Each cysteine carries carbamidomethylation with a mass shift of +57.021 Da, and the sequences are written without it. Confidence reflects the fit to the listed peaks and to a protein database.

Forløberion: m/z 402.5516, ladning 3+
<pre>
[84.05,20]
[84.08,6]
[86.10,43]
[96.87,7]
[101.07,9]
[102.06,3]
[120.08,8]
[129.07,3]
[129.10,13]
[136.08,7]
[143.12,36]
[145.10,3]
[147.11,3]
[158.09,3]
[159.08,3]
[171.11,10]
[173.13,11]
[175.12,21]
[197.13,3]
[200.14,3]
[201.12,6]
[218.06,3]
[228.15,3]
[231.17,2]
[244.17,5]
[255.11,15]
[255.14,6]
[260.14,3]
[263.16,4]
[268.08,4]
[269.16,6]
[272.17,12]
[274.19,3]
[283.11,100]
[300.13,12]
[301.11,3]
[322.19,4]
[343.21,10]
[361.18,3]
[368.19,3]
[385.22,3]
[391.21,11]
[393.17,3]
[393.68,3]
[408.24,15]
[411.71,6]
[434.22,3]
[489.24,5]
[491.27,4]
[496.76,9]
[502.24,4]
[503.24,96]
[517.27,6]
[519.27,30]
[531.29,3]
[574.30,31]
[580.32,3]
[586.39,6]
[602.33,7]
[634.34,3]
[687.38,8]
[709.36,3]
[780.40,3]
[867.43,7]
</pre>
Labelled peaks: {"84.05": "immonium Q-NH3", "86.10": "immonium L/I", "101.07": "immonium Q", "136.08": "immonium Y", "158.09": "y1-NH3", "175.12": "y1", "228.15": "b2", "260.14": "b4²⁺", "274.19": "y2", "301.11": "int. GDQ", "385.22": "y3-NH3", "391.21": "b3", "491.27": "a4", "502.24": "b4-NH3", "517.27": "y4", "519.27": "b4", "574.30": "y5", "687.38": "y6"}
Leading candidate: RAYQLGDQVR
Probability correct: 0.99
Modified residues: none
Elemental formula: C51H84N18O16
Precursor mass error: +1.4 ppm
Intensity explained: 31%
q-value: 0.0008
Observed mass: 1204.633 Da
Order not shown by the fragments: R1-A2, D7-Q8

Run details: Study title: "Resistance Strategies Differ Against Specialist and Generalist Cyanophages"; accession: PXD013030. Experimental condition: organism: Synechococcus; treatment: cyanophage infection. Digestion enzyme: trypsin. Mass spectrometer Q Exactive, fragmentation HCD.